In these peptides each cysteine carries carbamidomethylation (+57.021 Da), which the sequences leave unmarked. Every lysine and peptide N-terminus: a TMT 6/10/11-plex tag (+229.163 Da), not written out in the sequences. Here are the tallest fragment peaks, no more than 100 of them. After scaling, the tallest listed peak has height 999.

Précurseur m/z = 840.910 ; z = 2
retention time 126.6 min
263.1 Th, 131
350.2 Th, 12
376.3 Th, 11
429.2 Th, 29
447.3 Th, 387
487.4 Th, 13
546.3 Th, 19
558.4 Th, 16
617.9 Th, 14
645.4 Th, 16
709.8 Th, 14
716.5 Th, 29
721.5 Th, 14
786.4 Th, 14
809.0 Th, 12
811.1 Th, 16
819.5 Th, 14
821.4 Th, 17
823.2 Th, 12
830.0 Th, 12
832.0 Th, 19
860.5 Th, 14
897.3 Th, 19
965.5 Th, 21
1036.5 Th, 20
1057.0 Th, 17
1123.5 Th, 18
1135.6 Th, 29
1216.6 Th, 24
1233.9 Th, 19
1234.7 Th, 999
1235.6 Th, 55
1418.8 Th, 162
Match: VASASAGSCDVPSPF
Estimated confidence: 99%
Modified residues: only the fixed ones
Elemental formula: C69[13C]4H114N17[15N]O25S
Bonds covered: 9 of 14
Protein match: Drebrin (DBN1, Q16643)
Protein positions: 300-314
Observed mass: 1679.805 Da
Explained peaks: y2+ 263.1, y3+ 350.2, y4-H2O+ 429.2, y4+ 447.3, b3+ 487.4, y5+ 546.3, b4+ 558.4, b5+ 645.4, b6+ 716.5, b8+ 860.5, y9+ 965.5, y10+ 1036.5, b10+ 1135.6, b11-H2O+ 1216.6, b11+ 1234.7, b11+ M+1 1235.6, b13+ 1418.8

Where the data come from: This one is from Homo sapiens. Conditions of this sample: run type: fraction series; strain: Jurkat; material: cells; health: T-cell acute lymphoblastic leukemia cell line; time: 4 hours; tmt channels: vehicle (DMSO) x3, ALV1 1 µM, ALV2 1 µM; fraction: 14. The digestion used trypsin. Which instrument and fragmentation? Orbitrap Fusion Lumos and CID. Low-resolution MS/MS; allow 0.5 m/z on fragment masses.